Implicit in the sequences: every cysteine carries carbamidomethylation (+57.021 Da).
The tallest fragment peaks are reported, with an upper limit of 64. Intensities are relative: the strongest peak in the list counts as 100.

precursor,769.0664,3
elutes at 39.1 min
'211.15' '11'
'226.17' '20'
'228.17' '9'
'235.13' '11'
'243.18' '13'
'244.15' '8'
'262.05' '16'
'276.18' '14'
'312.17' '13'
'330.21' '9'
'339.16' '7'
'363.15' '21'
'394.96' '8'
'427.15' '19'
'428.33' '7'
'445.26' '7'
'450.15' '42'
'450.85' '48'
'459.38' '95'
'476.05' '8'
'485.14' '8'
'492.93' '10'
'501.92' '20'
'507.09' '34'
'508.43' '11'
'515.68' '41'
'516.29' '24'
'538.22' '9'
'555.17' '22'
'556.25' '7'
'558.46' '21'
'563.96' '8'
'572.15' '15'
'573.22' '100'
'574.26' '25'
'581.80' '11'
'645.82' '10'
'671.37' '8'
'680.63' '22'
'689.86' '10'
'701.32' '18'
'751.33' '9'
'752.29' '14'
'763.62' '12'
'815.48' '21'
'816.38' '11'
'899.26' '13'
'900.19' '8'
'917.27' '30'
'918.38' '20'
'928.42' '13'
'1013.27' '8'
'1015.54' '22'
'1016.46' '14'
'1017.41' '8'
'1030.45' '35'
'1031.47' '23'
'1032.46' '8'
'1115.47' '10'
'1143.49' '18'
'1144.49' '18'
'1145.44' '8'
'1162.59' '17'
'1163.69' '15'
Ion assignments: 262.05 is y2, 339.16 is y9^3, 363.15 is y3, 459.38 is b7^2, 508.43 is y9^2, 515.68 is b8^2, 572.15 is b9^2, 573.22 is y5, 574.26 is y5+i, 581.80 is y10^2, 645.82 is b10^2, 701.32 is y6, 752.29 is y13^2, 815.48 is y7, 816.38 is y7+i, 899.26 is b7-H2O, 900.19 is b7-H2O+i, 917.27 is b7, 918.38 is b7+i, 928.42 is y8, 1015.54 is y9, 1016.46 is y9+i, 1030.45 is b8, 1031.47 is b8+i, 1143.49 is b9, 1162.59 is y10, 1163.69 is y10+i
Match: ESYHREDLIFSLNKPLTDK [very high]
PTMs: none
Mass error: +1.0 ppm
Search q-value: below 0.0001
Protein's organism: Bacillus subtilis
Precursor neutral mass: 2304.177 Da
Order not shown by the fragments: E1-E6, P15-L16, D18-K19

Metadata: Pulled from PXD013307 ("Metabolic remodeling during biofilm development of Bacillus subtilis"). The sample originates from Bacillus subtilis subsp. subtilis NCIB 3610 = ATCC 6051 = DSM 10. Conditions of this sample: strain: NCIB 3610; material: pellicle biofilm cells; time: 28 h. Proteolysis was carried out with trypsin. The experiment used HCD for fragmentation. Fragment m/z values are accurate only to about 0.5.